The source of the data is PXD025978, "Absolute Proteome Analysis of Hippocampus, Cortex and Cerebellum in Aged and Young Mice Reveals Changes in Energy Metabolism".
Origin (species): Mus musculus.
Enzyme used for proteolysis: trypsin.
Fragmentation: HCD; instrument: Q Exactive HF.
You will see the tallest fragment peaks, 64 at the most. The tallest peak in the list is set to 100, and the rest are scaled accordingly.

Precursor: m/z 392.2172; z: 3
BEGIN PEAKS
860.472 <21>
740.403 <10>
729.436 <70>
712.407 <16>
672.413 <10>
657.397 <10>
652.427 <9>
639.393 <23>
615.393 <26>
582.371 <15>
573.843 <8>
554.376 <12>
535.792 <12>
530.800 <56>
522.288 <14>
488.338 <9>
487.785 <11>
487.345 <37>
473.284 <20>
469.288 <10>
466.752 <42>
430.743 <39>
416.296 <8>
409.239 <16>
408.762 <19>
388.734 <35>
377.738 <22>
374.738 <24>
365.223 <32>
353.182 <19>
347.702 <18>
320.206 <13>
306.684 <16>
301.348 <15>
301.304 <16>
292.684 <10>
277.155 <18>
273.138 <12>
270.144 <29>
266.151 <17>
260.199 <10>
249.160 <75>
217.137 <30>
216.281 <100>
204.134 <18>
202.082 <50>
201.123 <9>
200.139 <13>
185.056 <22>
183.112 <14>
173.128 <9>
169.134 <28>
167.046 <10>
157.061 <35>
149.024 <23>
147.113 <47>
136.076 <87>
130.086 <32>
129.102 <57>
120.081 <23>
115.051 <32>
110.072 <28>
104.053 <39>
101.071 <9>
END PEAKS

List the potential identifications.
SNLMNQARLK
Probability: 99%

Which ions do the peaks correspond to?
{"101.071": "Imm-Q", "104.053": "Imm-M", "129.102": "y1-18", "130.086": "y1-17", "147.113": "y1", "185.056": "b2-17", "200.139": "y3-17(2+)", "202.082": "b2", "260.199": "y2", "365.223": "y6(2+)", "416.296": "y3", "430.743": "y7(2+)", "469.288": "internal-QARL", "535.792": "y9-17(2+)", "615.393": "y5", "712.407": "y6-17", "729.436": "y6", "860.472": "y7"}